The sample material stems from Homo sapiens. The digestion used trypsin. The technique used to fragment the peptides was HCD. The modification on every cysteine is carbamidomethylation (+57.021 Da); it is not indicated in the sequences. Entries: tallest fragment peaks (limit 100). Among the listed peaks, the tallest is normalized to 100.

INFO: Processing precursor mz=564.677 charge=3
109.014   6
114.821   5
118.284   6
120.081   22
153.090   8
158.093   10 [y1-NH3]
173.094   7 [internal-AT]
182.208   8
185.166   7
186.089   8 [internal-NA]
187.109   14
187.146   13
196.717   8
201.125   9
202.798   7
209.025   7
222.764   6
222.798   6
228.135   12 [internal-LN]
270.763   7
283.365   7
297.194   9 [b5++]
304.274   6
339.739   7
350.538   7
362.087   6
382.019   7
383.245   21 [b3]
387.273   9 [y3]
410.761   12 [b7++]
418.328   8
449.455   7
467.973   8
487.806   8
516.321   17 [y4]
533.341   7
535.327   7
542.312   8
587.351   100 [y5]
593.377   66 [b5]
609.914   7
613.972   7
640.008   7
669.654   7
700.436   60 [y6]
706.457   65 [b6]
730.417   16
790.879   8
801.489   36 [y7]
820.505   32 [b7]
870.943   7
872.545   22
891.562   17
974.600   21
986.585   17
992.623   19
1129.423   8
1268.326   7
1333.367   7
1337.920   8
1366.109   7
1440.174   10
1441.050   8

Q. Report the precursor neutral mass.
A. 1691.009 Da, where the mass equals 3 times (m/z − 1.00728).

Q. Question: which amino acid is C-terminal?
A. R, that is, arginine.

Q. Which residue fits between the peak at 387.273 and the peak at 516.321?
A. The residue matching the gap of 129.048 is glutamate (E), residue mass 129.043.

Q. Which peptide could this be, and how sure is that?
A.
  [Acetyl]-ARLPLLNATIAEVLR (prob. 99%)

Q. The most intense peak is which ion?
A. m/z 587.351 is labelled y5, which refers to the last 5 residues (AEVLR), charge 1+.